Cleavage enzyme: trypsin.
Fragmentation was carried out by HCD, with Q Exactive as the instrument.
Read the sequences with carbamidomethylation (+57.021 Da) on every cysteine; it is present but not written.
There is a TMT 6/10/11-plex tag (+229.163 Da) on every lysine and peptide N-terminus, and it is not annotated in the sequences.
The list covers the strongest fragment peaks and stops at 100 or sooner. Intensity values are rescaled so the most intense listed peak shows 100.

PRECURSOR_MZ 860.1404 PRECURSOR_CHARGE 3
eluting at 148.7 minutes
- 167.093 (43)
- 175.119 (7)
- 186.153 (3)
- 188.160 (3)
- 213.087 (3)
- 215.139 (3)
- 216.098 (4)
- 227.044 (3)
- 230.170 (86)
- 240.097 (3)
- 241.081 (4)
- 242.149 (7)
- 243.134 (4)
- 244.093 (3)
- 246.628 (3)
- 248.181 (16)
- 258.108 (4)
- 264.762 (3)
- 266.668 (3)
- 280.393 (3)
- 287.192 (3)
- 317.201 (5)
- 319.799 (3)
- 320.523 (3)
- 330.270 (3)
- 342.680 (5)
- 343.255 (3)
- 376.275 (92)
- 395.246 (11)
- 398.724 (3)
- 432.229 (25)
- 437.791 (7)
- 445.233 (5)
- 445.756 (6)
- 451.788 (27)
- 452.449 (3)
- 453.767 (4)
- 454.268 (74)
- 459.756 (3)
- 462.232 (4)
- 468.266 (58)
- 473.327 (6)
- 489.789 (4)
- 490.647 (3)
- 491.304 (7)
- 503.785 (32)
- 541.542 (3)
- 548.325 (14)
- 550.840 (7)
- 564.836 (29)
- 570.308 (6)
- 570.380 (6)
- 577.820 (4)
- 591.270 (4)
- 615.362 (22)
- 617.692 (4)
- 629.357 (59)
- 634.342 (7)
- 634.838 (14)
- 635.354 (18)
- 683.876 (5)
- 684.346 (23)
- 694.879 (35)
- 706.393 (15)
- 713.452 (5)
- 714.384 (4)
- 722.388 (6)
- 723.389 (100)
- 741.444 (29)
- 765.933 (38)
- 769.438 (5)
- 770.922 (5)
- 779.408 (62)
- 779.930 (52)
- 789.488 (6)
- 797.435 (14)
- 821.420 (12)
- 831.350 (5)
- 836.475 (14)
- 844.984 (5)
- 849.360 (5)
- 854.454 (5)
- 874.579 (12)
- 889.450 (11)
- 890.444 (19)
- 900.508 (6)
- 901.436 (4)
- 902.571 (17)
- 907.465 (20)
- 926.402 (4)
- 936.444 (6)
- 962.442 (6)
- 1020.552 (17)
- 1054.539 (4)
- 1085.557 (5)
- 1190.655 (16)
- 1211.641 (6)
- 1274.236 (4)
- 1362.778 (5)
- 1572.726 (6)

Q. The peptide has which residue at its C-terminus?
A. K, that is, lysine.

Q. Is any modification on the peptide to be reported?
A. No reportable modification.

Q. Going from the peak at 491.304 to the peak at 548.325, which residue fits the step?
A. Gap 57.021: glycine (G), residue mass 57.021.

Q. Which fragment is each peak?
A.
- 376.275: y1 +K
- 491.304: y2 +D
- 548.325: y3 +G
- 635.354: y4 +S
- 722.388: y5 +S
- 779.408: y6 +G
- 907.465: y7 +Q
- 1020.552: y8 +L
- 1190.655: y10 +GL
- 317.201: b1 +S
- 432.229: b2 +D
- 789.488: b3 +K
- 395.246: b3^2
- 902.571: b4 +L
- 451.788: b4^2
- 564.836: b6^2 +PE
- 629.357: b7^2 +E
- 694.879: b8^2 +M
- 723.389: b9^2 +G
- 779.930: b10^2 +L
- 836.475: b11^2 +L
- 900.508: b12^2 +Q
- 889.450: y7-H2O
- 890.444: y7-NH3
- 445.233: y7-H2O^2
- 714.384: b9-H2O^2
- 770.922: b10-H2O^2
- 874.579: a4
- 854.454: precursor-NH3^3
- 242.149: int LQ
- 230.170: whole tag

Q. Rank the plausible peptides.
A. SDKLPEEMGLLQGSSGDK
Reliability: 99%